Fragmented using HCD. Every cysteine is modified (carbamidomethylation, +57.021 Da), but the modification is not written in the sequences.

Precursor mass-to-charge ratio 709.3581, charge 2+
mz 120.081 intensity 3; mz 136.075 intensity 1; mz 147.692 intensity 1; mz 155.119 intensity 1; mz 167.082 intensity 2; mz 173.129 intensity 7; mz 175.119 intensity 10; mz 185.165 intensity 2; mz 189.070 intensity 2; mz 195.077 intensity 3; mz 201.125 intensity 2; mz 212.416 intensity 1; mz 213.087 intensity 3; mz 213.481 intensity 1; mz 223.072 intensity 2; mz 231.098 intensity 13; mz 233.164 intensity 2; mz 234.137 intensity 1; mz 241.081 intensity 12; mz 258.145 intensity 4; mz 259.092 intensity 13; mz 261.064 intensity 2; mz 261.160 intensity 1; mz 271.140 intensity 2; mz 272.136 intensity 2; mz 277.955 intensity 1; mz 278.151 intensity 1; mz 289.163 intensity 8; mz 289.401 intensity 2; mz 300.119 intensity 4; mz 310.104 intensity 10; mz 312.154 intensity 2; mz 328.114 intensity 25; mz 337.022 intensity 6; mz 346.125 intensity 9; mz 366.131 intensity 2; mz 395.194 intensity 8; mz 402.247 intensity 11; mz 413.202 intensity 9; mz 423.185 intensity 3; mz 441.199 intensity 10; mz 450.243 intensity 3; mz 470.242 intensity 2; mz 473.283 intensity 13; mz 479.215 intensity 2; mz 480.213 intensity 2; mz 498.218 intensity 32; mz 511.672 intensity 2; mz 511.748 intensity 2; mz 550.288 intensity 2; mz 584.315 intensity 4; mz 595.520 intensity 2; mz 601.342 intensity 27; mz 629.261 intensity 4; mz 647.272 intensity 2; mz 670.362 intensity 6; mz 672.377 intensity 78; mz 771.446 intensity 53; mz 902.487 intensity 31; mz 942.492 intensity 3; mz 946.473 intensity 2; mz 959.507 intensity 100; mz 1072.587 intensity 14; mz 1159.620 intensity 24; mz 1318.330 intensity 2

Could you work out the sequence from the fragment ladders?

The precursor ion (m/z 709.3581, charge 2+) has a neutral mass of 1416.702 Da.

y series | from C-terminus | start H2O + H+ (19.018):
y1 175.119: +156.101 = R
y2 289.163: +114.044 = N
y3 402.247: +113.084 = L/I
y4 473.283: +71.036 = A
y5 601.342: +128.059 = Q
y6 672.377: +71.035 = A
y7 771.446: +99.069 = V
y8 902.487: +131.041 = M
y9 959.507: +57.020 = G
y10 1072.587: +113.080 = L/I
y11 1159.620: +87.033 = S
Mass difference, last y ion to MH+: 258.09 = a gap consistent with E + E

We read the b series from the N-terminus, starting from a proton (1.007):
b2 259.092: +258.085 = a gap consistent with E + E
b3 346.125: +87.033 = S
b ion 647.272: +301.147 = a gap, not read here

So far the sequence reads {258.085}SLGMVAQALNR, with masses in place of the unread parts. L = Leu or Ile.

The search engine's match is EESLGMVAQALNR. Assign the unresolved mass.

258.085 Da is EE, whose residues add up to 258.085.
Peptide mass: 1416.703 Da (calculated).

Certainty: 99%
Peaks accounted for: 173.13 int SL-28; 175.12 y1; 189.07 int GM; 201.13 int SL; 231.10 a2; 241.08 b2-18; 258.15 int SLG; 259.09 b2; 271.14 int AQA; 272.14 y2-17; 289.16 y2; 328.11 b3-18; 346.13 b3; 402.25 y3; 441.20 b4-18; 473.28 y4; 498.22 b5-18; 584.32 y5-17; 601.34 y5; 629.26 b6-18; 647.27 b6; 672.38 y6; 771.45 y7; 902.49 y8; 942.49 y9-17; 959.51 y9; 1072.59 y10; 1159.62 y11